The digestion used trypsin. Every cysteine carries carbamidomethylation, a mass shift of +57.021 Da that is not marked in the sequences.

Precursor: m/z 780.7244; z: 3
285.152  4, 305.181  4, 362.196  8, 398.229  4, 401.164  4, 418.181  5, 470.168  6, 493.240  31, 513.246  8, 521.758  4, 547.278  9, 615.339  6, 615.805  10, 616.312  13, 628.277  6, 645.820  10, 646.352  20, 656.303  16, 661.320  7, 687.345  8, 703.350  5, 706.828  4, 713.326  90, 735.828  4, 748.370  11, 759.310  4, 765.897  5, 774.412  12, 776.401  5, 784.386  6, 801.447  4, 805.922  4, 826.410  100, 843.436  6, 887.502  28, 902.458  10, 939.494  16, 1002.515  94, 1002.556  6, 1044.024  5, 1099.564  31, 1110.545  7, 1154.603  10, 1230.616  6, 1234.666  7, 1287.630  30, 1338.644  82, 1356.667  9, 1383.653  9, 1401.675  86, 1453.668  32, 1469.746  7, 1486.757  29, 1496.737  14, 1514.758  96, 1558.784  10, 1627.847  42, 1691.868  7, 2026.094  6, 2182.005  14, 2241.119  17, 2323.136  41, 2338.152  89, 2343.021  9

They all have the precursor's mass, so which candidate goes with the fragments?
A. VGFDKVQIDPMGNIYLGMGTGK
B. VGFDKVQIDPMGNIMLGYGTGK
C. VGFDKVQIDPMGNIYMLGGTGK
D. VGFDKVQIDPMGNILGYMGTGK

D

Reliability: 0.99
Interpreted peaks:
y3: 305.181
y4: 362.196
y5: 493.240
y6: 656.303
y7: 713.326
y8: 826.410
y9: 939.494
y11: 1110.545
y13: 1338.644
y14: 1453.668
y21: 2241.119
b5: 547.278
b6: 646.352
b7: 774.412
b8: 887.502
b9: 1002.515
b10: 1099.564
b11: 1230.616
b11^2+: 615.805
b12: 1287.630
b13: 1401.675
b14: 1514.758
b15: 1627.847
y13-17^2+: 661.320
b13-18: 1383.653
b14-18: 1496.737
b15-17^2+: 805.922
a14: 1486.757
GNI internal: 285.152
PMGNI internal: 513.246